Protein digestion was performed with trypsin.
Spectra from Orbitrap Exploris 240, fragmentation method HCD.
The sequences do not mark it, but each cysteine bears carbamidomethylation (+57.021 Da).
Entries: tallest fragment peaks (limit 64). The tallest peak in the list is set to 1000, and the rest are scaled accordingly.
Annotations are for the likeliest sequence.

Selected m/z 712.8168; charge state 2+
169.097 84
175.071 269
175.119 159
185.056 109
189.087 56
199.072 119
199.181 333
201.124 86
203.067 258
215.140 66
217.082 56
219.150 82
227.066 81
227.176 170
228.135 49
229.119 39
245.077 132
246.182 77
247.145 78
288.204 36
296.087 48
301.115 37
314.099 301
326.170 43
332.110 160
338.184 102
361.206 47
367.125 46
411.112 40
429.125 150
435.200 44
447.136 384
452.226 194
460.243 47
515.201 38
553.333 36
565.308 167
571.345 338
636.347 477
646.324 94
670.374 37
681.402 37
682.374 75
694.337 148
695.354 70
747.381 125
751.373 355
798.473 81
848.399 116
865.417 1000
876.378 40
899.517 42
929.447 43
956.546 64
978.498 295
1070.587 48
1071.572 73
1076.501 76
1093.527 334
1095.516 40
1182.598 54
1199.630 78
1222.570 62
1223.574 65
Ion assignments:
- a_2, 175.071
- y_1, 175.119
- b_2-H2O, 185.056
- internal SE-CO, 189.087
- internal SE-H2O, 199.072
- internal DI-CO, 201.124
- b_2, 203.067
- internal SE, 217.082
- internal ED-H2O, 227.066
- internal IN, 228.135
- internal DI, 229.119
- internal ED, 245.077
- internal NDA, 301.115
- b_3-H2O, 314.099
- b_3, 332.110
- y_2, 338.184
- b_4-H2O, 429.125
- y_3-NH3, 435.200
- b_4, 447.136
- y_3, 452.226
- y_4, 565.308
- y_5, 636.347
- y_6, 751.373
- y_7, 865.417
- y_8, 978.498
- y_9-NH3, 1076.501
- y_9, 1093.527
- y_10, 1222.570
- y_10 iso1, 1223.574
Candidates:
1. DSEDINDALNYR (prob. 0.99)
Molecular formula: C58H89N17O25; Precursor mass error: -1.8 ppm; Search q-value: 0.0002; Measured neutral mass: 1423.619 Da; Residues the ladder does not order: D1-S2
Likely also present: ILENGTVQPLDVK/2 at m/z 713.40, with b_2 227.176, y_2 246.182, y_3 361.206, y_5 571.345, y_7 798.473, y_8 899.517, y_9 956.546, y_10 1070.587, y_11 1199.630